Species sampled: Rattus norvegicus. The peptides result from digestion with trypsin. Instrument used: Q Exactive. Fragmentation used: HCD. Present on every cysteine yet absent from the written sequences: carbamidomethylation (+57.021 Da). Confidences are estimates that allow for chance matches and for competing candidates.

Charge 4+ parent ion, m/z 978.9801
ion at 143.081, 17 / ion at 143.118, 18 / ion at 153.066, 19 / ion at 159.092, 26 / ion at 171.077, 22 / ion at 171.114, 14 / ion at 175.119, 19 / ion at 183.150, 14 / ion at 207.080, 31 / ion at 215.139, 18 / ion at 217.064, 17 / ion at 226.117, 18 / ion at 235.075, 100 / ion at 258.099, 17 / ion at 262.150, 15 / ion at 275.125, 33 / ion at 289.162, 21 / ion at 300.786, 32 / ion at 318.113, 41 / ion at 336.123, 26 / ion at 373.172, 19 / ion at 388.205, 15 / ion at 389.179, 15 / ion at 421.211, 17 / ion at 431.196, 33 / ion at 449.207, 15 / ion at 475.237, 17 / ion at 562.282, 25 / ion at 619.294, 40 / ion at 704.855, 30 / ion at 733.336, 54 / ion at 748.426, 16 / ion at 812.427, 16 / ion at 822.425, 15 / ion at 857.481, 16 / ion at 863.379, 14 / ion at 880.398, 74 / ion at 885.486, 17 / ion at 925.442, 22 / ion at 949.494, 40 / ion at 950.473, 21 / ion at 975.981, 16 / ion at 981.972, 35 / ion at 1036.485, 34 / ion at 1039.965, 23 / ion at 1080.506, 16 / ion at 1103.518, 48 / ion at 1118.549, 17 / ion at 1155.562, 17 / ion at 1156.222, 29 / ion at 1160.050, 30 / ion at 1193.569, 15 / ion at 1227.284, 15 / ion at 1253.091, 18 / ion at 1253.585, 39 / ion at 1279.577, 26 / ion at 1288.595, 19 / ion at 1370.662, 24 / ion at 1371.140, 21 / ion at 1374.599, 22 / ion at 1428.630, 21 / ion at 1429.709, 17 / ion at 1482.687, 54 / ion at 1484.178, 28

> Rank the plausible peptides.
M[+15.9949]STLLIHHPQYAWLQDLGLREDNEGVFNGSWGGR - high, 99%

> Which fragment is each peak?
143.118: int LG-CO
159.092: Imm-W
171.077: b2-CH4SO
171.114: int LG
175.119: y1
207.080: a2
215.139: int TL
217.064: b2-H2O
226.117: int PQ
235.075: b2
275.125: int HH
289.162: y3
318.113: b3-H2O
336.123: b3
388.205: int IHH
389.179: int PQY
421.211: a4
431.196: b4-H2O
449.207: b4
475.237: y4
562.282: b5
619.294: y6
704.855: b12++
733.336: y7
812.427: b7
863.379: y8-NH3
880.398: y8
925.442: y17++
949.494: b8
975.981: b16++
981.972: y18++
1036.485: y10
1103.518: y20++
1155.562: y30+++
1160.050: y21++
1253.091: y22++
1253.585: y22++ 13C
1279.577: y12
1288.595: y23++
1482.687: y26++

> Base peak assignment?
m/z 235.075 is identified as b2, representing the first 2 residues (MS), charge 1+.

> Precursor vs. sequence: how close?
The calculated m/z comes out at 978.9773, for an error of +2.8 ppm.

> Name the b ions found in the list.
b2, b3, b4, b5, b7, b8, b12 and b16.